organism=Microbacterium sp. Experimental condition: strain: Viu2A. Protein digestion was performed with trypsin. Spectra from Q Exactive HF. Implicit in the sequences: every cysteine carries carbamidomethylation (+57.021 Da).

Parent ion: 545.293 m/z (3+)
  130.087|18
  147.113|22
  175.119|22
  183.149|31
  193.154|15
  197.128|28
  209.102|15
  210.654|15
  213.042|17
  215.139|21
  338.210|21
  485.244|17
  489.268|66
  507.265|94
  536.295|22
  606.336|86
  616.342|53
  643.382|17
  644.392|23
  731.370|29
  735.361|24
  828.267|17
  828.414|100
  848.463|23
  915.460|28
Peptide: HAGAAVVLSPDGDVVAR [99%]
Mods: none | Explained intensity: 52% | Measured neutral mass: 1632.857 Da | Order not shown by the fragments: H1-A2, G3-V6, G12-A16
Peaks accounted for:
175.119 → y(1)
209.102 → b(2)
507.265 → b(6)
606.336 → b(7)
616.342 → y(6)
731.370 → y(7)
828.414 → y(8)
915.460 → y(9)